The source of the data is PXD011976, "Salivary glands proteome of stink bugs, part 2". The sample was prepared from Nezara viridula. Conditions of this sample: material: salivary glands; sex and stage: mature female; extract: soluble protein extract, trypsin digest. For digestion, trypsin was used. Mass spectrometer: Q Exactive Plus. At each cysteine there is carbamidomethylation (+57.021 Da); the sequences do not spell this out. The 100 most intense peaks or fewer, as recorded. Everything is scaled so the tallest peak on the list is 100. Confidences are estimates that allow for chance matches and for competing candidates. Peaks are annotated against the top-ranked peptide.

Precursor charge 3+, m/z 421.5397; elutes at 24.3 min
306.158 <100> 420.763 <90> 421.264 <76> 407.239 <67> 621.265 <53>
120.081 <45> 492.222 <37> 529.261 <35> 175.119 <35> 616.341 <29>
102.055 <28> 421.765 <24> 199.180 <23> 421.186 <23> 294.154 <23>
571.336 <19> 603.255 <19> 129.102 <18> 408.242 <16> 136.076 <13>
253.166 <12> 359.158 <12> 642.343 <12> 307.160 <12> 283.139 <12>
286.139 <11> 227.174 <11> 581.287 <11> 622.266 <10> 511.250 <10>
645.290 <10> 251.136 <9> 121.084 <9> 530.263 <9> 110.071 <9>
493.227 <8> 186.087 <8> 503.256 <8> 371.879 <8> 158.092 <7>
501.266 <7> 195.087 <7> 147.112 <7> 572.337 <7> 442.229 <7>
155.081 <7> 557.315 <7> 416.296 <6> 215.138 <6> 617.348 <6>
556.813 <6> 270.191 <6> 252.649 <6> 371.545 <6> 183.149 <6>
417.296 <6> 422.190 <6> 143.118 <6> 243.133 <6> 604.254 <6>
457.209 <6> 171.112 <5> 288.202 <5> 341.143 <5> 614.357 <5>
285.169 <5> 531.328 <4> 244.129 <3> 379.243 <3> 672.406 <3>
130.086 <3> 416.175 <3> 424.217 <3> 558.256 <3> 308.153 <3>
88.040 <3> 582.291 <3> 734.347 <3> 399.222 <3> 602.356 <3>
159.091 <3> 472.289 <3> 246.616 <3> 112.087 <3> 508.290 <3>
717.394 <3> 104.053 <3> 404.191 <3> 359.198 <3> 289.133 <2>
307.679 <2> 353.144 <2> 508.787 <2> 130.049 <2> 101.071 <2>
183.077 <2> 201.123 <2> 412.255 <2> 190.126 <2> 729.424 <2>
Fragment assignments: [(175.119, "y(1) +R"), (306.158, "y(2) +M"), (492.222, "y(4) +AD"), (246.616, "y(4) 2+"), (621.265, "y(5) +E"), (734.347, "y(6) +L"), (424.217, "y(7) 2+ +L"), (244.129, "b(2) +DK"), (359.158, "b(3) +D"), (416.175, "b(4) +G"), (529.261, "b(5) +L"), (642.343, "b(6) +L"), (158.092, "y(1)-NH3"), (289.133, "y(2)-NH3"), (603.255, "y(5)-H2O"), (341.143, "b(3)-H2O"), (511.250, "b(5)-H2O"), (88.040, "a(1)"), (501.266, "a(5)"), (286.139, "int(DGL)"), (399.222, "int(DGLL)"), (102.055, "immonium E"), (104.053, "immonium M"), (112.087, "immonium R-NH3"), (307.160, "y(2) isotope"), (493.227, "y(4) isotope"), (530.263, "b(5) isotope"), (604.254, "y(5)-H2O isotope"), (622.266, "y(5) isotope")]
Best hit: DKDGLLEADMR (very strong, 99%)
Chemical formula: C51H87N15O20S
Calculated monoisotopic mass: 1261.5973 Da
Precursor error: +0.0 ppm
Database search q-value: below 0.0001
Protein: Alpha-2-macroglobulin receptor-associated protein (NEZAVI_LOCUS9666, A0A9P0HDL6)
Protein positions: 107-117
Residues whose order the peaks leave open: D1-K2, A8-D9